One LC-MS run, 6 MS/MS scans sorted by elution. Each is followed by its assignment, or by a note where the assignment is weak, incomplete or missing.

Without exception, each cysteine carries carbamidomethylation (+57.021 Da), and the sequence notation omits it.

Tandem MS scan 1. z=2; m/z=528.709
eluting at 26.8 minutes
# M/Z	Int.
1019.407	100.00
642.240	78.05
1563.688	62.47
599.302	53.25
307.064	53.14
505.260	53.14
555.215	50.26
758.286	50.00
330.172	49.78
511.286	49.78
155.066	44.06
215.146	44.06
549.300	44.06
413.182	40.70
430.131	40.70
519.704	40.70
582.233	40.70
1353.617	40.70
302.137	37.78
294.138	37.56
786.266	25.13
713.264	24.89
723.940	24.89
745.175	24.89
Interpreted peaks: no ion series assigned
Match: unassigned

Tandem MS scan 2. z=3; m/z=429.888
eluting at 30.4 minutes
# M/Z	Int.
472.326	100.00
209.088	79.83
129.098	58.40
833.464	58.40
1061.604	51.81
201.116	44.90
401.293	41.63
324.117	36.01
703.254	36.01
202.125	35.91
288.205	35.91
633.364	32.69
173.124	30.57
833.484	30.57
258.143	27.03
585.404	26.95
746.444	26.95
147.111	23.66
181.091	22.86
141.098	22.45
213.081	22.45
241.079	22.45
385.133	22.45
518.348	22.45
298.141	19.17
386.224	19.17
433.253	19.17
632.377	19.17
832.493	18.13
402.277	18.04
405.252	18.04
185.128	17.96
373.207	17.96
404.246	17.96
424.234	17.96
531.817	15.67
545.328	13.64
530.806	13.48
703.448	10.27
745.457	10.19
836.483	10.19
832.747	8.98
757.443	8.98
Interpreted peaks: 288.205 (y2 +IR) | 401.293 (y3 +L) | 472.326 (y4 +A) | 585.404 (y5 +I) | 757.443 (y7 +GD) | 703.254 (b7) | 241.079 (b2-H2O) | 385.133 (b4-H2O)
Match: EEGSQGDIALIR, fairly high, 90%

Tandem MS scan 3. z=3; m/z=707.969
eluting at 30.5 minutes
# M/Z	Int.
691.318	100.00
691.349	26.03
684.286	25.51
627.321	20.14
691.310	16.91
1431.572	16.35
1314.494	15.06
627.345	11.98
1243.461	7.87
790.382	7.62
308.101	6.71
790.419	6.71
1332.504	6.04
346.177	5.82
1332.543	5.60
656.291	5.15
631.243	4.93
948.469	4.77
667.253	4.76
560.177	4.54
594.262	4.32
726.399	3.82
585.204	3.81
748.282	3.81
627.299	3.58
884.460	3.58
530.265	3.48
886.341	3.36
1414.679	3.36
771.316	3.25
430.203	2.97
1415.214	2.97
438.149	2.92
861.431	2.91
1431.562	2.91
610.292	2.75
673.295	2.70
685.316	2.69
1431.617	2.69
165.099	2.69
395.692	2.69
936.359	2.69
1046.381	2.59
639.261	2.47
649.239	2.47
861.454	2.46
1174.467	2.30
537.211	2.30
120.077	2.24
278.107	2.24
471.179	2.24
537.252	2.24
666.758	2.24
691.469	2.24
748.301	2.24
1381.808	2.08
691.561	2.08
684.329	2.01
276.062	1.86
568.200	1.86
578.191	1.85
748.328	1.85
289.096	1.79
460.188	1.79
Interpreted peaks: 537.252 (y4) | 594.262 (y5 +G) | 691.318 (y6 +P) | 790.382 (y7 +V) | 395.692 (y7++) | 861.431 (y8 +A) | 948.469 (y9 +S) | 308.101 (b2 +FC) | 585.204 (b4 +YN) | 684.286 (b5 +V) | 771.316 (b6 +S) | 886.341 (b7 +D) | 1046.381 (b8 +C) | 1332.504 (b11 +QSA) | 1431.562 (b12 +V) | 530.265 (y5-CH4SO) | 627.321 (y6-CH4SO) | 673.295 (y6-H2O) | 884.460 (y9-CH4SO) | 667.253 (b5-NH3) | 1243.461 (b10-H2O) | 1314.494 (b11-H2O) | 656.291 (a5) | 289.096 (internal CQ) | 537.211 (internal CYNV)
Match: FCYNVSDCQSAVPGTM[Oxidation]NR, high, 99%

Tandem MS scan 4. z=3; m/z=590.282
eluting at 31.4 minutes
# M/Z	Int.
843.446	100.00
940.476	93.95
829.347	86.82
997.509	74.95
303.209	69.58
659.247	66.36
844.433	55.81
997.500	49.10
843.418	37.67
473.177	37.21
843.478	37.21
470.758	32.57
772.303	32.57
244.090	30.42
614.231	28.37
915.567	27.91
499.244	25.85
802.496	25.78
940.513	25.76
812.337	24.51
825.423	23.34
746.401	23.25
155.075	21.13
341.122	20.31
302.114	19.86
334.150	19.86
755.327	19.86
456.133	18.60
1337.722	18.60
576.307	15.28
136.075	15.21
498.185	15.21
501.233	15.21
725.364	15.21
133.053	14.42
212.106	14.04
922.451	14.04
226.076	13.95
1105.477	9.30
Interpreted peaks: 843.418 (y8) | 940.476 (y9 +P) | 997.509 (y10 +G) | 244.090 (b2 +DQ) | 659.247 (b5 +NDW) | 829.347 (b7 +IG) | 825.423 (y8-H2O) | 456.133 (b4-NH3)
Match: DQNDWIGPPNNNGVTK, fairly high, 90%

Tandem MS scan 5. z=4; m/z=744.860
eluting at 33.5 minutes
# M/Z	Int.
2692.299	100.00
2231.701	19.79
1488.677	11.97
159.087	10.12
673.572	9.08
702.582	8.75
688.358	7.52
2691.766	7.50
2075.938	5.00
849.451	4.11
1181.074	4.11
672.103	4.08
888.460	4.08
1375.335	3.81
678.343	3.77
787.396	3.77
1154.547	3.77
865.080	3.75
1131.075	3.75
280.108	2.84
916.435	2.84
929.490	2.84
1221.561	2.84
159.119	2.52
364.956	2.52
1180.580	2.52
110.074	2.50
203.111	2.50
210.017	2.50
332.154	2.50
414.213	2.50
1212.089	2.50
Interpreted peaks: no ion series assigned
Match: none found

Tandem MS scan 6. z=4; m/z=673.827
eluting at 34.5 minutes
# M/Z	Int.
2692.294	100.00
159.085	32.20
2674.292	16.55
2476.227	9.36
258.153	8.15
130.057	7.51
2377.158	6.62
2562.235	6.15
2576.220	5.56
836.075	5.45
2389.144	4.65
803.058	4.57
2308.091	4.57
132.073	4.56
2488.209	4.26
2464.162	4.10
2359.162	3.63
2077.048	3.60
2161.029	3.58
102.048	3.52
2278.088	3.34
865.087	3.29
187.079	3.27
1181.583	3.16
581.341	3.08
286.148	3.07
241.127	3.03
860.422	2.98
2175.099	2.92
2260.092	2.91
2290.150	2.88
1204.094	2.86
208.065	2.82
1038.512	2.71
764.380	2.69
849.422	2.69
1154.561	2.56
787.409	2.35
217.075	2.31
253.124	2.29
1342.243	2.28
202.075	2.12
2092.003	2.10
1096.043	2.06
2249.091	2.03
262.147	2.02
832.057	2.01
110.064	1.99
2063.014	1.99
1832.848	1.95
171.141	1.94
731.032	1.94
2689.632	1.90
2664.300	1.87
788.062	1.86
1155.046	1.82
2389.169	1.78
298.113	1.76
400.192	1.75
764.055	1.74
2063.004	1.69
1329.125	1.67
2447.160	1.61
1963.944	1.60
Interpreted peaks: no ion series assigned
Match: unassigned

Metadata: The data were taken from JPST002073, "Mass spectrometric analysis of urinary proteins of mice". Taxon: Mus musculus. The study identifies urinary proteins that rise when proximal tubular endocytic uptake via megalin is lost. Urine from conditional megalin knockout mice was compared with control mice, and urine from cilastatin-treated C57BL/6J mice with vehicle-treated mice, with four mice per group and two injections per sample. Recorded for this sample: material: urine. Digestion: trypsin. MS/MS acquired on TripleTOF 5600.